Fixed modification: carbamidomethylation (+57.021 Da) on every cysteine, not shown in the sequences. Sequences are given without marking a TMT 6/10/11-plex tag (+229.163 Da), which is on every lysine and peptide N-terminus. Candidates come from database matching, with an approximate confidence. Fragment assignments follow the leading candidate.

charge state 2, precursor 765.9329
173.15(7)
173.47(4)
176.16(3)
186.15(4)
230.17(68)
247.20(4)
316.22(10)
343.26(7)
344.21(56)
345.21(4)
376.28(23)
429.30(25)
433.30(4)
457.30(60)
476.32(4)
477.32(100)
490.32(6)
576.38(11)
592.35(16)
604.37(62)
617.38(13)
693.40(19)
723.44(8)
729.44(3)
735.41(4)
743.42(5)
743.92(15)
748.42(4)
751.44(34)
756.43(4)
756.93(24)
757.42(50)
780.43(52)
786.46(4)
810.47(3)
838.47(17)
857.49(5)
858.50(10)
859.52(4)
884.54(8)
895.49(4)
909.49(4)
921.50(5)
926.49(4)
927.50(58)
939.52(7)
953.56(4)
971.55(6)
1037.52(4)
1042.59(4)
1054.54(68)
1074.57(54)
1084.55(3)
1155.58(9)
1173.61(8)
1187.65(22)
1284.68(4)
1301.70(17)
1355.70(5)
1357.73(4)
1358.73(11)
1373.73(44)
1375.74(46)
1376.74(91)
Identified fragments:
  230.17 intact tag
  316.22 a1
  344.21 b1
  376.28 y1
  429.30 a2
  457.30 b2
  477.32 y2
  576.38 a3
  592.35 y3
  604.37 b3
  693.40 y4
  723.44 a4
  751.44 b4
  756.93 precursor-H2O(2+)
  757.42 precursor-NH3(2+)
  780.43 y5
  810.47 a5
  838.47 b5
  909.49 y6-H2O
  921.50 b6-H2O
  927.50 y6
  939.52 b6
  1037.52 b7-NH3
  1054.54 b7
  1074.57 y7
  1187.65 y8
Peptide: NLFFSTDTK (almost certain)
Formula: C65[13C]8H113N13[15N]2O20
Theoretical neutral mass: 1529.8495 Da
Precursor error: +1.1 ppm
Share of listed intensity explained: 69%
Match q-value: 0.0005

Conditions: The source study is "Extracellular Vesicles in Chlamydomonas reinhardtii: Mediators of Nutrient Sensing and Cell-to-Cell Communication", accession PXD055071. Species sampled: Chlamydomonas reinhardtii. The sample: material: extracellular vesicles from culture medium. The proteins were cleaved with trypsin. Fragmentation: HCD; instrument: Orbitrap Fusion.